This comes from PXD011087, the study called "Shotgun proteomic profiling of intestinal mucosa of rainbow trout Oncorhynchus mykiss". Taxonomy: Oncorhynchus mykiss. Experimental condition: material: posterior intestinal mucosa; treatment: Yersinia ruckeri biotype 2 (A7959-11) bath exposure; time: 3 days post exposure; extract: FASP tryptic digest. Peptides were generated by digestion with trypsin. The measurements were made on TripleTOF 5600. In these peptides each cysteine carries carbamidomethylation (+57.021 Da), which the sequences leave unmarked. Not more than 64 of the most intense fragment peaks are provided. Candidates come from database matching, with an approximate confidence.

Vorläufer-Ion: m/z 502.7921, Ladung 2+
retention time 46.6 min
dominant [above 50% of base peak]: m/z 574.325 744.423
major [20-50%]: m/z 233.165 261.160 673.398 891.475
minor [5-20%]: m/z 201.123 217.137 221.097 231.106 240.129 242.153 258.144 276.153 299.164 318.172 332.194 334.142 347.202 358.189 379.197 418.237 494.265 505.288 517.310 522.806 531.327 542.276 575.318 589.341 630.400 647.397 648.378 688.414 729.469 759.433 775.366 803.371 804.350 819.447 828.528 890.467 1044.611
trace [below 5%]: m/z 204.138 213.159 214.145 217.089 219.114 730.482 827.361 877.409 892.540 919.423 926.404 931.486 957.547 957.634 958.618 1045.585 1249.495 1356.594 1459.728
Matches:
#1 LFAVGVAAEK (firm)
Monoisotopic mass: 1003.5702 Da
Explained intensity: 44%
Cleavages seen: 5 of 9
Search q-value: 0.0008
Neutral mass: 1003.570 Da
Residues the ladder does not order: L1-F2, G5-V6, E9-K10
Fragment annotation: {"int. FA": 219.11, "a2": 233.17, "y2-H2O": 258.14, "b2": 261.16, "y2": 276.15, "b3": 332.19, "y4": 418.24, "y6": 574.33, "y7": 673.40, "y8": 744.42}